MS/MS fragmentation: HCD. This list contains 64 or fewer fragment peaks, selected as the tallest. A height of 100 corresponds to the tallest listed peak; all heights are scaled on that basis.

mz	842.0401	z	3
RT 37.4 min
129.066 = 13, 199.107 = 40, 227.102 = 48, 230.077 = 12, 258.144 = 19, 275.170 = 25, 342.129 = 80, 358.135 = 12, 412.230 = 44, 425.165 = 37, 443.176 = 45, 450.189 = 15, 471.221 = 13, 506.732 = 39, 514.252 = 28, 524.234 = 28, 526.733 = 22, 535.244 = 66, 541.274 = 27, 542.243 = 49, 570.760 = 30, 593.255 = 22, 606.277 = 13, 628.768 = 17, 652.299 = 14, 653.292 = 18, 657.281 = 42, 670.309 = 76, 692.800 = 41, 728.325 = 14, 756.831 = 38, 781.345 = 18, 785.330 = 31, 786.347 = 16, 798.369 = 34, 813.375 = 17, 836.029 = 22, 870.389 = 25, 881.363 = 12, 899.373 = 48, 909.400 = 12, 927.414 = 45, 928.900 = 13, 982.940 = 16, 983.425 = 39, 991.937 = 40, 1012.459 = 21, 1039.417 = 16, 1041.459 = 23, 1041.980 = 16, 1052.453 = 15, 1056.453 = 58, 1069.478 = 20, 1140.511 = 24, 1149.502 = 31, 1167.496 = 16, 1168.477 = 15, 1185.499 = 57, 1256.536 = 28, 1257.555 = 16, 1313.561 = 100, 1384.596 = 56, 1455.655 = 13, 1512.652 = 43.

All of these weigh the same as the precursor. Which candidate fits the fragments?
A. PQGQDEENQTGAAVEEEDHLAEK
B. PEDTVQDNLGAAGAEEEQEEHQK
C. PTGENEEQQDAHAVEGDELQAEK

Choose B, PEDTVQDNLGAAGAEEEQEEHQK. Counting the matched b and y ions gives 0 for A, 32 for B and 1 for C.

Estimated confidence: 99%
Ion assignments: {"129.066": "internal GA", "199.107": "a2", "227.102": "b2", "230.077": "internal DN", "258.144": "y2-NH3", "275.170": "y2", "342.129": "b3", "358.135": "internal QDN", "412.230": "y3", "425.165": "b4-H2O", "443.176": "b4", "471.221": "internal QDNL", "514.252": "a5", "524.234": "b5-H2O", "541.274": "y4", "542.243": "b5", "593.255": "y9++", "628.768": "y10++", "652.299": "b6-H2O", "653.292": "y5-NH3", "657.281": "y11++", "670.309": "b6", "692.800": "y12++", "728.325": "y13++", "756.831": "y14++", "781.345": "y6-NH3", "785.330": "b7", "798.369": "y6", "813.375": "y15++", "836.029": "prec-H2O+++", "870.389": "y16++", "881.363": "b8-H2O", "899.373": "b8", "909.400": "y7-H2O", "927.414": "y7", "982.940": "y18-H2O++", "983.425": "y18-NH3++", "991.937": "y18++", "1012.459": "b9", "1039.417": "y8-NH3", "1041.459": "y19++", "1052.453": "b10-NH3", "1056.453": "y8", "1069.478": "b10", "1140.511": "b11", "1149.502": "y21++", "1167.496": "y9-H2O", "1168.477": "y9-NH3", "1185.499": "y9", "1256.536": "y10", "1313.561": "y11", "1384.596": "y12", "1512.652": "y14"}